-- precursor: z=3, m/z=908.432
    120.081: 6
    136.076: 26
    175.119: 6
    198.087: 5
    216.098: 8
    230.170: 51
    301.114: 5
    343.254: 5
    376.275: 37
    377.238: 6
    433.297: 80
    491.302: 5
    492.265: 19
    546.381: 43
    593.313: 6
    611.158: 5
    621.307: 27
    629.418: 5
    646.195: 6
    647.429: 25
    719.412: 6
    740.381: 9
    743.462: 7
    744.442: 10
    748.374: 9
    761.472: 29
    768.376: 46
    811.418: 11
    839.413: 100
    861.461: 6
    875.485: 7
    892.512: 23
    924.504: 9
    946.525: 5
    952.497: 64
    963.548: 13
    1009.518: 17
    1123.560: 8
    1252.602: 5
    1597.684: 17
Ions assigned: 376.275 y1, 433.297 y2, 546.381 y3, 647.429 y4, 761.472 y5, 892.512 y6, 963.548 y7, 377.238 b1, 492.265 b2, 621.307 b3, 768.376 b4, 839.413 b5, 952.497 b6, 1009.518 b7, 1123.560 b8, 1252.602 b9, 1597.684 b12, 629.418 y4-H2O, 743.462 y5-H2O, 744.442 y5-NH3, 875.485 y6-NH3, 946.525 y7-NH3, 593.313 a3, 740.381 a4, 811.418 a5, 924.504 a6, 198.087 NT-H2O internal, 216.098 NT internal, 301.114 GNE internal, 120.081 F immonium, 136.076 Y immonium, 230.170 whole tag
Call: (tmt)-FDEFAIGNEDDDYAMNTLGK(tmt)
Reliability: almost certain, 99%
Mods: a TMT 6/10/11-plex tag on the N-terminus and a TMT 6/10/11-plex tag on K20; Intensity explained: 94%; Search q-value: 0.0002; Observed mass: 2722.274 Da; Residues the ladder does not order: none

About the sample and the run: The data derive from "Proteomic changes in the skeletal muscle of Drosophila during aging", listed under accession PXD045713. Source organism: Drosophila melanogaster. Experimental condition: run type: fraction series; strain: w1118; material: thorax (skeletal muscle), male; mixed conditions: age 1 week and 8 weeks; fraction: 10. Digestion protease: trypsin. MS/MS on Orbitrap Fusion, fragmentation by HCD.